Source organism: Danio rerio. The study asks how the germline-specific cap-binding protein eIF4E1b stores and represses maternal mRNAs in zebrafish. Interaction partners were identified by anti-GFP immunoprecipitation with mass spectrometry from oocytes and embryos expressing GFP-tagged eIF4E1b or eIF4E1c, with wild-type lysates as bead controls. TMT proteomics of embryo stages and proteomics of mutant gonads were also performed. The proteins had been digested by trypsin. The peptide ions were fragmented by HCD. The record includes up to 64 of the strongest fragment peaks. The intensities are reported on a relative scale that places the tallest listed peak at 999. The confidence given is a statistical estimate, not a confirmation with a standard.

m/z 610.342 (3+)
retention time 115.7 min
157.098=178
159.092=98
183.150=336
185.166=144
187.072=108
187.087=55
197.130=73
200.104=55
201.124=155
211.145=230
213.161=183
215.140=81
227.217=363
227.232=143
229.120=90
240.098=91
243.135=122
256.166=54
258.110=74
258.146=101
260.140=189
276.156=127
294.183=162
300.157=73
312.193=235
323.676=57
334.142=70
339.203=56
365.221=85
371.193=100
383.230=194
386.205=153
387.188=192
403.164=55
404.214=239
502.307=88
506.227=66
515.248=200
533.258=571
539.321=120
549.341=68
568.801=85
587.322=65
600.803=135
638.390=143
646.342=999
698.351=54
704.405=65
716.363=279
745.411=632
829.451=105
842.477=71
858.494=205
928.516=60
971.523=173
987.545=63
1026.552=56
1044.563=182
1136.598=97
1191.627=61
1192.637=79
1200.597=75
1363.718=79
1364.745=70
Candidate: VGVPLTAFGELVLEQEK
Conf.: confident, 99%
Stretches of unproven order: V1-G2, P4-L5, T6-A7, E16-K17
Peak annotations: y_5 (646.342), y_6 (745.411), y_4 (533.258), internal PL-CO (183.150), y_3 (404.214), internal PLT (312.193), internal PL (211.145), y_7 (858.494), y_4-H2O (515.248), internal PLTA (383.230), y_3-NH3 (387.188), internal LV (213.161), y_9 (1044.563), b_2 (157.098), b_10 (971.523), internal PLT-H2O (294.183), y_3-H2O (386.205), internal LV-CO (185.166), b_7 (638.390), y_2 (276.156), internal EL (243.135), internal GE (187.072), y_2-H2O (258.146), internal LEQ (371.193), internal EQ-H2O (240.098), internal LT (215.140), y_12 (1363.718), y_10 13C (1192.637), internal EQ (258.110), internal GEL (300.157), internal VP (197.130), b_9 (842.477), internal FGE (334.142), b_6-H2O (549.341), internal PLTAFG (587.322), y_8 (987.545), y_10 (1191.627), y_5++ (323.676), y_9-H2O (1026.552), b_3 (256.166)